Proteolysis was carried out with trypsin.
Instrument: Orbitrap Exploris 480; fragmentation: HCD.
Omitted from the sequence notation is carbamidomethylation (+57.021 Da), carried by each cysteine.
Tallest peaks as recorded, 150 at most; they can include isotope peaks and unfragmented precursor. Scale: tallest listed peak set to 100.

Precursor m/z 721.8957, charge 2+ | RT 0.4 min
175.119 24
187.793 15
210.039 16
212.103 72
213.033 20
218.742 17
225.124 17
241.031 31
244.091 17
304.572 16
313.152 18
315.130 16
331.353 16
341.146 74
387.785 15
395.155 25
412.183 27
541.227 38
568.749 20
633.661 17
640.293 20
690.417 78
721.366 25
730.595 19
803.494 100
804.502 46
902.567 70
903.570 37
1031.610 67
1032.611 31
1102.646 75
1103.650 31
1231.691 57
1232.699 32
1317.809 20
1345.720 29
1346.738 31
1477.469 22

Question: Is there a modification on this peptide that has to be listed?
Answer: None.

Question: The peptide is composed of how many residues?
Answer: Number of residues: 13.

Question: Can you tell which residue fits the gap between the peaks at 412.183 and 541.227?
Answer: The peaks are 129.044 apart, matching glutamate (E) with residue mass 129.043.

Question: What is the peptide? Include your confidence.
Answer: PNEAEVLSTILTR [99%]

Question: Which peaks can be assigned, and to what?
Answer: y1+ at 175.119 | b2+ at 212.103 | int(NE) at 244.091 | a3+ at 313.152 | int(NEA) at 315.130 | b3+ at 341.146 | b4-NH3+ at 395.155 | b4+ at 412.183 | b5+ at 541.227 | b6+ at 640.293 | y6+ at 690.417 | y7+ at 803.494 | y7+ 13C at 804.502 | y8+ at 902.567 | y8+ 13C at 903.570 | y9+ at 1031.610 | y9+ 13C at 1032.611 | y10+ at 1102.646 | y10+ 13C at 1103.650 | y11+ at 1231.691 | y11+ 13C at 1232.699

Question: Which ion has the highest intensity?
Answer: The signal at m/z 803.494 corresponds to y7+, namely the last 7 residues (LSTILTR), charge 1+.

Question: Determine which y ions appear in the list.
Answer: y1, y6, y7, y8, y9, y10 and y11.

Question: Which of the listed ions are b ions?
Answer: b2, b3, b4, b5 and b6.

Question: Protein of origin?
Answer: 60 kDa neurofilament protein (Q01240, Doryteuthis pealeii), residues 463 to 475; it is shared, with other genes numbering 1.